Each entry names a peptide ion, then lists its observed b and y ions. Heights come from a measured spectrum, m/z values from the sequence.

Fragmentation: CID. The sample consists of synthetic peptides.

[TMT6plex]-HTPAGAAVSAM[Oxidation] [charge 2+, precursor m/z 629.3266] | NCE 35
237.090; 36 y2+
324.122; 71 y3+
382.716; 71 b6++
418.235; 214 b7++
423.191; 36 y4+
467.769; 143 b8++
468.277; 107 b2+
511.285; 107 b9++
546.804; 214 b10++
565.330; 1000 b3+
764.425; 71 b6+
790.376; 71 y9+
835.462; 107 b7+
934.531; 322 b8+
1021.563; 71 b9+
1092.600; 107 b10+

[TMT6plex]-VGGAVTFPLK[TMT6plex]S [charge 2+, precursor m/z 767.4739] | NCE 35
329.239; 150 b1+
386.260; 70 b2+
410.760; 10 y5++
443.282; 120 b3+
461.284; 10 y6++
463.308; 110 y2+
510.818; 20 y7++
514.319; 320 b4+
546.337; 30 y8++
576.392; 40 y3+
603.358; 30 y10++
613.387; 340 b5+
673.445; 810 y4+
714.435; 1000 b6+
714.953; 750 b10++
820.513; 220 y5+
861.503; 270 b7+
921.561; 360 y6+
958.556; 30 b8+
1020.629; 210 y7+
1071.640; 100 b9+
1091.666; 40 y8+
1148.688; 60 y9+
1205.709; 260 y10+

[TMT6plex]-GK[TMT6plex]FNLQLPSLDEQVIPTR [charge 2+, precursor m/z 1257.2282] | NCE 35
373.219; 60 y3+
486.303; 40 y4+
585.372; 20 y5+
644.450; 120 b2+
713.430; 170 y6+
722.440; 10 b9++
791.518; 50 b3+
836.495; 80 b11++
842.473; 1000 y7+
901.017; 30 b12++
905.561; 170 b4+
957.500; 100 y8+
965.046; 140 b13++
1014.580; 180 b14++
1018.645; 150 b5+
1070.584; 110 y9+
1114.136; 50 y17++
1119.649; 20 b16++
1146.703; 670 b6+
1157.616; 80 y10+
1170.172; 50 b17++
1259.788; 200 b7+
1356.840; 30 b8+
1367.753; 270 y12+
1443.872; 30 b9+
1495.812; 110 y13+
1556.956; 60 b10+
1608.896; 100 y14+
1671.983; 820 b11+
1722.938; 140 y15+
1801.026; 100 b12+
1870.007; 120 y16+
1929.085; 20 b13+

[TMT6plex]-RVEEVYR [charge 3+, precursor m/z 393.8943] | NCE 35
175.119; 400 y1+
193.639; 153 b1++
219.129; 35 y3++
243.174; 59 b2++
283.650; 24 y4++
307.695; 518 b3++
338.182; 612 y2+
348.172; 47 y5++
372.216; 882 b4++
386.271; 47 b1+
397.706; 12 y6++
421.750; 577 b5++
437.251; 635 y3+
485.340; 24 b2+
503.282; 1000 b6++
566.293; 506 y4+
614.382; 12 b3+
695.336; 82 y5+
743.425; 24 b4+
794.404; 47 y6+
842.493; 106 b5+

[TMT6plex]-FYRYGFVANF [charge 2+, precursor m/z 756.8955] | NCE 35
280.129; 40 y2+
351.166; 10 y3+
377.239; 80 b1+
450.235; 50 y4+
458.748; 100 b5++
532.282; 110 b6++
540.302; 30 b2+
568.780; 20 y9++
581.816; 190 b7++
617.335; 410 b8++
654.325; 50 y6+
674.356; 1000 b9++
696.403; 70 b3+
817.388; 20 y7+
859.466; 20 b4+
916.488; 40 b5+
973.489; 40 y8+
1063.556; 100 b6+
1136.552; 140 y9+
1162.625; 150 b7+
1233.662; 140 b8+
1347.705; 20 b9+

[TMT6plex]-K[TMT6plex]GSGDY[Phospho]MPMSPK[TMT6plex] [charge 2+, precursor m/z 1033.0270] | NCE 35
376.276; 230 y1+
473.328; 840 y2+
560.361; 380 y3+
587.428; 280 b1+
639.279; 30 y8++
644.450; 100 b2+
691.401; 30 y4+
711.306; 10 y10++
731.482; 70 b3+
739.817; 10 y11++
753.350; 40 b9++
788.454; 680 y5+
796.866; 30 b10++
845.393; 140 b11++
903.530; 1000 b5+
919.494; 100 y6+
1146.560; 80 b6+
1162.524; 470 y7+
1277.600; 400 b7+
1334.572; 80 y9+
1374.653; 10 b8+
1421.604; 60 y10+
1478.626; 160 y11+
1505.693; 290 b9+
1592.725; 100 b10+
1689.778; 40 b11+

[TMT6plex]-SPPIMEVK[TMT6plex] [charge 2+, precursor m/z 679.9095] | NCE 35
317.202; 200 b1+
376.276; 110 y1+
473.286; 40 y6++
475.344; 140 y2+
521.812; 1000 y7++
604.387; 60 y3+
624.392; 50 b4+
735.427; 100 y4+
755.432; 30 b5+
848.511; 20 y5+
884.475; 110 b6+
945.564; 60 y6+
983.543; 60 b7+
1042.617; 460 y7+

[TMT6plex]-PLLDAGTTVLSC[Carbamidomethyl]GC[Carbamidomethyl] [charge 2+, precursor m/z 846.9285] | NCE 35
396.101; 226 y3+
440.307; 94 b2+
483.133; 415 y4+
553.391; 132 b3+
596.217; 755 y5+
668.418; 226 b4+
695.285; 283 y6+
739.455; 283 b5+
796.477; 491 b6+
897.524; 189 b7+
954.402; 189 y9+
998.572; 264 b8+
1025.439; 94 y10+
1097.640; 1000 b9+
1140.466; 132 y11+
1210.724; 943 b10+
1253.550; 75 y12+
1297.756; 321 b11+
1366.634; 19 y13+
1457.787; 132 b12+
1514.809; 38 b13+

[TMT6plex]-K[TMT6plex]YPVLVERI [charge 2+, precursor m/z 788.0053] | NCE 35
288.203; 120 y2+
315.203; 110 y5++
417.246; 40 y3+
473.810; 200 b4++
516.314; 110 y4+
530.352; 340 b5++
579.886; 250 b6++
587.428; 430 b1+
629.398; 130 y5+
644.407; 380 b7++
722.458; 1000 b8++
728.466; 20 y6+
750.491; 270 b2+
825.519; 300 y7+
847.544; 10 b3+
946.613; 120 b4+
988.583; 390 y8+
1059.697; 180 b5+
1158.765; 140 b6+
1287.808; 340 b7+

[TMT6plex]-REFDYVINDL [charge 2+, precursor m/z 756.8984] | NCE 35
361.172; 20 y3+
386.271; 20 b1+
470.740; 90 b5++
474.256; 20 y4+
515.314; 20 b2+
520.274; 180 b6++
576.816; 220 b7++
633.838; 170 b8++
662.382; 20 b3+
691.351; 1000 b9++
736.388; 50 y6+
777.409; 320 b4+
940.473; 60 b5+
1039.541; 150 b6+
1152.625; 110 b7+
1266.668; 20 b8+

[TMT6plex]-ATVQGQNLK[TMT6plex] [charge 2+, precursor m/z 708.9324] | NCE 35
301.207; 230 b1+
376.276; 580 y1+
402.255; 300 b2+
458.774; 50 y6++
489.360; 240 y2+
501.323; 400 b3+
508.309; 40 y7++
558.832; 60 y8++
603.403; 300 y3+
629.382; 610 b4+
686.403; 1000 b5+
731.461; 90 y4+
788.483; 650 y5+
814.462; 230 b6+
916.541; 490 y6+
928.505; 280 b7+
1015.610; 310 y7+
1041.589; 310 b8+
1116.657; 390 y8+